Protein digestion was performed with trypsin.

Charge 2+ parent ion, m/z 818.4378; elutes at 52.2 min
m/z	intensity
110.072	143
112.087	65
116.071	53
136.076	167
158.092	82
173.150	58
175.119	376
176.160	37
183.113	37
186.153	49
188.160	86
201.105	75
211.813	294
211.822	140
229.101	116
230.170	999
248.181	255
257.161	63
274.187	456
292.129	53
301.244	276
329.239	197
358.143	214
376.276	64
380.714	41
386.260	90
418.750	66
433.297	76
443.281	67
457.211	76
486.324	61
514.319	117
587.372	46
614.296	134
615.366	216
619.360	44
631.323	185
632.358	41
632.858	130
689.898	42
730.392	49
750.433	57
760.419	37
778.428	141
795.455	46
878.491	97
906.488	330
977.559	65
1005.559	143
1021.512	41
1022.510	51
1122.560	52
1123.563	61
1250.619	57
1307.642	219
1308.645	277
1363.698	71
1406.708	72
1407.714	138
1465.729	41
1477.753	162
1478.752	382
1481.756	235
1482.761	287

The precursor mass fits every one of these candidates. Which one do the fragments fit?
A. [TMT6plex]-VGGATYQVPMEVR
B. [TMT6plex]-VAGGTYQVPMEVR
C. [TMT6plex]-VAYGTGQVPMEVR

Choice A ([TMT6plex]-VGGATYQVPMEVR).

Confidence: 0.99
Identified fragments: {"imm. R-NH3": 112.087, "imm. Y": 136.076, "y(1)-NH3": 158.092, "y(1)": 175.119, "intact tag": 230.170, "y(2)-NH3": 257.161, "y(2)": 274.187, "a(1)": 301.244, "b(1)": 329.239, "internal PME": 358.143, "b(2)": 386.260, "b(3)": 443.281, "internal VPME": 457.211, "a(4)": 486.324, "b(4)": 514.319, "a(5)": 587.372, "y(5)-NH3": 614.296, "b(5)": 615.366, "y(5)": 631.323, "y(6)": 730.392, "a(6)": 750.433, "b(6)-H2O": 760.419, "b(6)": 778.428, "a(7)": 878.491, "b(7)": 906.488, "a(8)": 977.559, "b(8)": 1005.559, "y(8)": 1021.512, "y(8) isotope": 1022.510, "y(9)": 1122.560, "y(9) isotope": 1123.563, "y(11)": 1250.619, "y(12)": 1307.642, "y(12) isotope": 1308.645}